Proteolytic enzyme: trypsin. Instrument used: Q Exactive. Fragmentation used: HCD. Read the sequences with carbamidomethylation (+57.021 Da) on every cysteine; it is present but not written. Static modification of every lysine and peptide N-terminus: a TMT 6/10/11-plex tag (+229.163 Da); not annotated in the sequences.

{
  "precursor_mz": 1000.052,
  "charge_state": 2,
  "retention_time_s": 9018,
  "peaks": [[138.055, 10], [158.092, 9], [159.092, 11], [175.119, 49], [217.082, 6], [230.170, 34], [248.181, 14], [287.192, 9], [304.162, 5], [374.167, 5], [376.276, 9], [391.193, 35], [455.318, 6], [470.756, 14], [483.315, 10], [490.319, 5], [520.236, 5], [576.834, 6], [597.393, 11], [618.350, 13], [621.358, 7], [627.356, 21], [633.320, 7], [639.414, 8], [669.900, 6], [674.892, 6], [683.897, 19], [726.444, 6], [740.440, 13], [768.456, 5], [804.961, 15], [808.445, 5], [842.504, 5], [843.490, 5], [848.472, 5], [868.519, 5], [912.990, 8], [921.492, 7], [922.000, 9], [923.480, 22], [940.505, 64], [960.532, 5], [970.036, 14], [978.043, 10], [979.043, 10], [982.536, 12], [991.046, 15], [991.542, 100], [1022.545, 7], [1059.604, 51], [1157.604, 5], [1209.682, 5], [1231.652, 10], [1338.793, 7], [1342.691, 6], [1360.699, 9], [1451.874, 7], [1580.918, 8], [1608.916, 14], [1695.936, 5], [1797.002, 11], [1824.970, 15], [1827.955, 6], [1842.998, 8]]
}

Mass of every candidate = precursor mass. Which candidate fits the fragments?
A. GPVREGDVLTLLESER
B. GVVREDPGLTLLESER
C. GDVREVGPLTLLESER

A (GPVREGDVLTLLESER).

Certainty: confident, 99%
Identified fragments: y(1) 175.12 | y(2) 304.16 | y(3) 391.19 | y(4) 520.24 | y(5) 633.32 | y(8) 960.53 | y(9) 1059.60 | y(11) 1231.65 | y(12) 1360.70 | b(1) 287.19 | b(3) 483.32 | b(4) 639.41 | b(5) 768.46 | b(7) 940.51 | b(9)^2 576.83 | b(10)^2 627.36 | b(11)^2 683.90 | b(12)^2 740.44 | b(13) 1608.92 | b(13)^2 804.96 | b(14) 1695.94 | b(14)^2 848.47 | y(1)-17 158.09 | y(3)-17 374.17 | y(10)-17 1157.60 | y(12)-18 1342.69 | b(7)-17 923.48 | b(8)-17 1022.55 | b(10)-18^2 618.35 | b(11)-18^2 674.89 | a(3) 455.32 | a(13) 1580.92 | precursor-18^2 991.05 | precursor-17^2 991.54 | internal ES 217.08 | whole tag 230.17